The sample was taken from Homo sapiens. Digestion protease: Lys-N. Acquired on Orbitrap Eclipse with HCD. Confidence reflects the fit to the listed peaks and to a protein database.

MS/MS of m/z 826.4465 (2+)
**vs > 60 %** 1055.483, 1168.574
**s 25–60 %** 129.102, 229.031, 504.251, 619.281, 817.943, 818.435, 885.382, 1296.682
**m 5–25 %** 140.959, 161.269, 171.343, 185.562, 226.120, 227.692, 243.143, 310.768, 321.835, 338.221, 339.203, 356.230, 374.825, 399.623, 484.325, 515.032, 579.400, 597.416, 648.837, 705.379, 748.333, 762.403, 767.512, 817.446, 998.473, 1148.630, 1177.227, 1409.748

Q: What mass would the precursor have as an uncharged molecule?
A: 1650.878 Da, obtained as 2 × (m/z − 1.00728).

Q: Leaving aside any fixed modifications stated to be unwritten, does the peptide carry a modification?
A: None to report.

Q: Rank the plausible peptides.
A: KNIKLGIHEDSQNR (firm, 99%)

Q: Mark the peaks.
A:
* 504.251 = y4
* 619.281 = y5
* 748.333 = y6
* 885.382 = y7
* 998.473 = y8
* 1055.483 = y9
* 1168.574 = y10
* 1296.682 = y11
* 648.837 = y11^2+
* 1409.748 = y12
* 705.379 = y12^2+
* 762.403 = y13^2+
* 243.143 = b2
* 356.230 = b3
* 484.325 = b4
* 597.416 = b5
* 767.512 = b7
* 1148.630 = b10
* 226.120 = b2-17
* 338.221 = b3-18
* 339.203 = b3-17
* 579.400 = b5-18
* 817.446 = precursor-18^2+
* 817.943 = precursor-17^2+

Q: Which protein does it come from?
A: Heat shock protein HSP 90-alpha (HSP90AA1, P07900), residues 443 to 456.

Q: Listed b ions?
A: b2, b3, b4, b5, b7 and b10.

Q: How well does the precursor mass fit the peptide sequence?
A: Since the calculated m/z is 826.4474, the error works out to -1.0 ppm.

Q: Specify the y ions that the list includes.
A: y4, y5, y6, y7, y8, y9, y10, y11, y12 and y13.